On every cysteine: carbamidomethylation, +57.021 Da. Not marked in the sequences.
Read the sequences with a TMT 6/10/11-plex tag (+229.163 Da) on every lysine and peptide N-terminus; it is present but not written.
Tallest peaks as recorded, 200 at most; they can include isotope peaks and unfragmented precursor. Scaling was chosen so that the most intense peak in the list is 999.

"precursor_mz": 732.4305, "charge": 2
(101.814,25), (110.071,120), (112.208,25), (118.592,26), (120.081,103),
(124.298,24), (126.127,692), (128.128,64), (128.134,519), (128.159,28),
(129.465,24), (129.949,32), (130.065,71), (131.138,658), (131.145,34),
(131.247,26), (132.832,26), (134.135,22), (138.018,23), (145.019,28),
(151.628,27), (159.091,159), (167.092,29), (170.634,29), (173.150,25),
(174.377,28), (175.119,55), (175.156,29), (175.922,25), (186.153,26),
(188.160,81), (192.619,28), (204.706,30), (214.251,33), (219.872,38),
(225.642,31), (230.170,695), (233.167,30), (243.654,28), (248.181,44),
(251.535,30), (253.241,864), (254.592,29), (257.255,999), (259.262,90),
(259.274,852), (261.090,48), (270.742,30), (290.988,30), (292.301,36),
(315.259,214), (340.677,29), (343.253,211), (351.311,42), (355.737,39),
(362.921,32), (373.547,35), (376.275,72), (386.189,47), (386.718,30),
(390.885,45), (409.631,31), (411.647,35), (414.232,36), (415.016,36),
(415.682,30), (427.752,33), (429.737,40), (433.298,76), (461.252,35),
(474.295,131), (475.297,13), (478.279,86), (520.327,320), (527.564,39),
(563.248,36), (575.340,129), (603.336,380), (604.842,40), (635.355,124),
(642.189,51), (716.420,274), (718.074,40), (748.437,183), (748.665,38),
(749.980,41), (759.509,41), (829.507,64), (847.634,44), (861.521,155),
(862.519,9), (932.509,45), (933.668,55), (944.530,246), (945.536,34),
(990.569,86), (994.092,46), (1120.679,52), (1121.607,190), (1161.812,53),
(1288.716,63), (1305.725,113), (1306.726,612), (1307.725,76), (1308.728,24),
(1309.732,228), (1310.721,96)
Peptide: IMELIDSGK, 0.99
Modifications: only the fixed ones
Elemental formula: C59[13C]8H116N12[15N]2O19S
Theoretical neutral mass: 1462.8471 Da
Error: -0.4 ppm
Explained intensity: 45%
Bonds covered: 8 of 8
From protein: Omega-crystallin (MGAL_10B023521, A0A8B6GKQ4)
Position in protein: 348-356
Precursor neutral mass: 1462.846 Da
Fragment assignments: 126.127 [reporter]; 128.128 [reporter]; 128.134 [reporter]; 131.138 [reporter]; 131.145 [reporter]; 230.170 [whole tag]; 315.259 [a1]; 343.253 [b1]; 376.275 [y1]; 433.298 [y2]; 474.295 [b2]; 475.297 [b2 M+1]; 520.327 [y3]; 575.340 [a3]; 603.336 [b3]; 635.355 [y4]; 716.420 [b4]; 748.437 [y5]; 829.507 [b5]; 861.521 [y6]; 862.519 [y6 M+1]; 944.530 [b6]; 945.536 [b6 M+1]; 990.569 [y7]; 1121.607 [y8]

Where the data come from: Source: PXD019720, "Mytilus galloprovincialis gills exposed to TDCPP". Taxonomy: Mytilus galloprovincialis. Experimental condition: run type: fraction series; material: gills; mixed conditions: control, solvent control (acetone) and TDCPP 10 µg/L at 7 and 28 days; extract: high pH reversed-phase peptide fraction; fraction: fraction 5. Enzyme: trypsin. Instrument = LTQ Orbitrap Elite.